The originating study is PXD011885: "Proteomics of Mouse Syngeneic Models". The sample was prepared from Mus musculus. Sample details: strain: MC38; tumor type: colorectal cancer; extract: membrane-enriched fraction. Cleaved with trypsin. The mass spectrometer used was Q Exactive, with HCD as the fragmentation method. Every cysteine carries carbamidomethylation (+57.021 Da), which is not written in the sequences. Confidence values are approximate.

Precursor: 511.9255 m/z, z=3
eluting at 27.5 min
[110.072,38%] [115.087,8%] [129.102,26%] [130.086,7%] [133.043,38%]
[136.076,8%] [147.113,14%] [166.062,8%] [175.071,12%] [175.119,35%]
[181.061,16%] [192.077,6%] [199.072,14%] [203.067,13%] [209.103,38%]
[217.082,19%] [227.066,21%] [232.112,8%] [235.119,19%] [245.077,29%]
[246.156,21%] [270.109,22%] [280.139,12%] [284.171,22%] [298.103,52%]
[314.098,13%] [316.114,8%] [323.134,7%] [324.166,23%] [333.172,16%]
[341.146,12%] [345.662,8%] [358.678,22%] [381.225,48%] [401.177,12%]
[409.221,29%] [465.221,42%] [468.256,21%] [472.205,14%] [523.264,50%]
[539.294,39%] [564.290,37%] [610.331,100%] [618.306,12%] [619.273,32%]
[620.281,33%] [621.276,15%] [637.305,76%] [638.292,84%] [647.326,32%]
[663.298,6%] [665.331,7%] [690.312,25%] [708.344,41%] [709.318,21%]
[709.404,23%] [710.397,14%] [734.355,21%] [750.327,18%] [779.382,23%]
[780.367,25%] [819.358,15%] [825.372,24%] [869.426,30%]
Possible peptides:
1. AHAGQVTCVAASPHK	0.99
PTMs: only the fixed ones | Molecular formula: C64H104N22O20S | Explained intensity: 40% | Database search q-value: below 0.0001 | From protein: Methylosome protein WDR77 (Wdr77, Q99J09) | Protein positions: 165-179 | Protein's organism: Mus musculus | Order taken from the database: A1-H2, G4-Q5
Marked peaks:
- 110.07: immonium H
- 129.10: y1-H2O
- 130.09: y1-NH3
- 133.04: immonium C(cam)
- 147.11: y1
- 209.10: b2
- 280.14: b3
- 284.17: y2
- 324.17: b7-H2O++
- 333.17: b7++
- 381.23: y3
- 465.22: b5
- 468.26: y4
- 539.29: y5
- 564.29: b6
- 610.33: y6
- 647.33: b7-H2O
- 665.33: b7
- 709.40: y7
- 825.37: b8
- 869.43: y8